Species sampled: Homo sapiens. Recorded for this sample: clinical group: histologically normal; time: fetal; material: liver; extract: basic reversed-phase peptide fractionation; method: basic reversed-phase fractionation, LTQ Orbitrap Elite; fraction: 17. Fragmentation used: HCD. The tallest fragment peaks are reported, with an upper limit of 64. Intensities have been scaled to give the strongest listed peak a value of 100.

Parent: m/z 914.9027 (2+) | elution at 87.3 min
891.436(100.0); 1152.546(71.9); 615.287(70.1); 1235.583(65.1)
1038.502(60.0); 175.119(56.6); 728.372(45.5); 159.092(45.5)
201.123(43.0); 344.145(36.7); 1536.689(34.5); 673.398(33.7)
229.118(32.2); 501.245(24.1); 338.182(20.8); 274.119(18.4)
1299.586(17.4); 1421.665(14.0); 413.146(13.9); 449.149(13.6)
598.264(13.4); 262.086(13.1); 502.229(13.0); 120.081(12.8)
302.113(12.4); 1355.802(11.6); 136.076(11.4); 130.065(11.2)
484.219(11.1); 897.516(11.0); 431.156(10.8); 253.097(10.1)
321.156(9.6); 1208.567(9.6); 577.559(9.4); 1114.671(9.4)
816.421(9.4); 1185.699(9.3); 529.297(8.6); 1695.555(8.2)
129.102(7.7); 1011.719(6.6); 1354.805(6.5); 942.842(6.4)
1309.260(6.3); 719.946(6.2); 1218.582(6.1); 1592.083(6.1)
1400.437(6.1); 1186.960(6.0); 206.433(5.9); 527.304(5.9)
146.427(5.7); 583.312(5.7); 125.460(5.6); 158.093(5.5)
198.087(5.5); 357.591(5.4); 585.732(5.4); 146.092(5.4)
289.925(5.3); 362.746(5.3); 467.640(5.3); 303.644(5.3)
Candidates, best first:
1) VEDWM(+15.99)NFYINYYR [0.99]
Modified residues: oxidation on M5 | Chemical formula: C86H113N19O24S | Error: -1.0 ppm | Intensity explained: 75% | Bond coverage: 11 of 12 | Source protein: Alpha-hemoglobin-stabilizing protein (AHSP, Q9NZD4) | Protein positions: 41-53 | Precursor neutral mass: 1827.791 Da
Fragment assignments:
891.436(100.0) "y6"; 1152.546(71.9) "y8"; 615.287(70.1) "y4"; 1235.583(65.1) "y9-CH4SO"
1038.502(60.0) "y7"; 175.119(56.6) "y1"; 728.372(45.5) "y5"; 159.092(45.5) "imm W"
201.123(43.0) "a2"; 344.145(36.7) "b3"; 1536.689(34.5) "y11-CH4SO"; 673.398(33.7) "?"
229.118(32.2) "b2"; 501.245(24.1) "y3"; 338.182(20.8) "y2"; 274.119(18.4) "internal-DW-CO"
1299.586(17.4) "y9"; 1421.665(14.0) "y10-CH4SO"; 413.146(13.9) "internal-EDW-H2O"; 449.149(13.6) "internal-DWM(+15.99)"
598.264(13.4) "y4-NH3"; 262.086(13.1) "internal-M(+15.99)N"; 502.229(13.0) "?"; 120.081(12.8) "imm F"
302.113(12.4) "internal-DW"; 1355.802(11.6) "?"; 136.076(11.4) "imm Y"; 130.065(11.2) "?"
484.219(11.1) "y3-NH3"; 897.516(11.0) "?"; 431.156(10.8) "internal-EDW"; 253.097(10.1) "?"
321.156(9.6) "y2-NH3"; 1208.567(9.6) "?"; 577.559(9.4) "?"; 1114.671(9.4) "?"
816.421(9.4) "?"; 1185.699(9.3) "?"; 529.297(8.6) "?"; 1695.555(8.2) "?"
129.102(7.7) "?"; 1011.719(6.6) "?"; 1354.805(6.5) "?"; 942.842(6.4) "?"
1309.260(6.3) "?"; 719.946(6.2) "?"; 1218.582(6.1) "?"; 1592.083(6.1) "?"
1400.437(6.1) "?"; 1186.960(6.0) "?"; 206.433(5.9) "?"; 527.304(5.9) "?"
146.427(5.7) "?"; 583.312(5.7) "?"; 125.460(5.6) "?"; 158.093(5.5) "y1-NH3"
198.087(5.5) "?"; 357.591(5.4) "?"; 585.732(5.4) "?"; 146.092(5.4) "?"
289.925(5.3) "?"; 362.746(5.3) "?"; 467.640(5.3) "?"; 303.644(5.3) "?"